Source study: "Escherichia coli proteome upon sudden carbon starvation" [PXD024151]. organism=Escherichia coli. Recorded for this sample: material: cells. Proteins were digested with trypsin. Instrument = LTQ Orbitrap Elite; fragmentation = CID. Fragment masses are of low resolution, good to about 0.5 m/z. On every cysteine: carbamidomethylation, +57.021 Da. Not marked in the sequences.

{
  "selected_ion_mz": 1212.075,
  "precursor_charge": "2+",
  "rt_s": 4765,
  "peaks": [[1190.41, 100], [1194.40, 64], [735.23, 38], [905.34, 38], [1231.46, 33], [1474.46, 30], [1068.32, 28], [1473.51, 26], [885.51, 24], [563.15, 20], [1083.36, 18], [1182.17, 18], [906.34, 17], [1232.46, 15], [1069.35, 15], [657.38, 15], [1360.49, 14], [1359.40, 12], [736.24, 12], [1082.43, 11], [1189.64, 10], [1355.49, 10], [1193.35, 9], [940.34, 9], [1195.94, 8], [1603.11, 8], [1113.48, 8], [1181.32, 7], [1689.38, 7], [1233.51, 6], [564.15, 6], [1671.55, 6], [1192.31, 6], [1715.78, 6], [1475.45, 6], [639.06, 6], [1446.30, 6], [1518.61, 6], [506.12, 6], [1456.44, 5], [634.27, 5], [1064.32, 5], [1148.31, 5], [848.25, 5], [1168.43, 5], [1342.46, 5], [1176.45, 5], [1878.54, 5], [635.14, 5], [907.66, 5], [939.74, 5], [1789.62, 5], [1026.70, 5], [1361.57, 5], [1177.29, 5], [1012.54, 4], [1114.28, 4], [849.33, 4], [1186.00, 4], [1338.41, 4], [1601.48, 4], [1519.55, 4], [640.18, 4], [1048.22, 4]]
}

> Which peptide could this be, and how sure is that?
(+26)-TASSGDYNKNQYYGITAGPAYR
Confidence: 85%

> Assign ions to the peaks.
506.12 -> y4, 563.15 -> y5, 564.15 -> y5 isotope, 634.27 -> y6, 735.23 -> y7, 736.24 -> y7 isotope, 848.25 -> y8, 905.34 -> y9, 906.34 -> y9 isotope, 940.34 -> y16²⁺, 1064.32 -> b10, 1068.32 -> y10, 1069.35 -> y10 isotope, 1148.31 -> y21²⁺, 1192.31 -> b11, 1231.46 -> y11, 1232.46 -> y11 isotope, 1338.41 -> b12-NH3, 1342.46 -> y12-NH3, 1355.49 -> b12, 1359.40 -> y12, 1473.51 -> y13, 1474.46 -> y13 isotope, 1518.61 -> b13, 1519.55 -> b13 isotope, 1671.55 -> b15-NH3, 1715.78 -> y15, 1789.62 -> b16

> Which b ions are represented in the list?
b10, b11, b12, b13 and b16.

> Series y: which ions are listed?
y4, y5, y6, y7, y8, y9, y10, y11, y12, y13, y15, y16 and y21.